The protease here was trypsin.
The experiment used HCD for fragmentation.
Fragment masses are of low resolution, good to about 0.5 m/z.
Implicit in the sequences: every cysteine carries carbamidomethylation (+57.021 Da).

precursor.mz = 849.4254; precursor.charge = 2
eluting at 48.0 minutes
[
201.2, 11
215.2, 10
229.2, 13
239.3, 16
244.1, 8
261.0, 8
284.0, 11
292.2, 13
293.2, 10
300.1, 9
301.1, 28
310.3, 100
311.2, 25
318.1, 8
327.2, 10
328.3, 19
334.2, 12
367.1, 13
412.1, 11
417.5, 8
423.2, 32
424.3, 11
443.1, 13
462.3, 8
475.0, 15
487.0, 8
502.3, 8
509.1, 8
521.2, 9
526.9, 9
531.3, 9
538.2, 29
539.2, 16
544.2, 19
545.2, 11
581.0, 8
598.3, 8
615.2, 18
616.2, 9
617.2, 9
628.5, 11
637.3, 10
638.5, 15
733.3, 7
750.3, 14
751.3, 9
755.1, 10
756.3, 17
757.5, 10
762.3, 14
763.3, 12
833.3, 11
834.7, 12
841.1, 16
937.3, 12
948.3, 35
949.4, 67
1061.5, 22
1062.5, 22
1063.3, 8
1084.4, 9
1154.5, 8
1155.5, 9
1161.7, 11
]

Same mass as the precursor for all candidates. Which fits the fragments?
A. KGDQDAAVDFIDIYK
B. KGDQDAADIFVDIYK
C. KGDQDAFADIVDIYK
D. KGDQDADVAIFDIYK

(C)
How many b and y ions does each candidate match? 9 for A, 12 for B, 18 for C and 9 for D.

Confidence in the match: very strong
Fragment matches:
310.3 y2
423.2 y3
538.2 y4
637.3 y5
750.3 y6
1154.5 y10
301.1 b3
544.2 b5
615.2 b6
762.3 b7
833.3 b8
948.3 b9
1061.5 b10
581.0 b11++
292.2 y2-H2O
521.2 y4-NH3
733.3 y6-NH3
412.1 b4-NH3
598.3 b6-NH3
424.3 y3 iso1
616.2 b6 iso1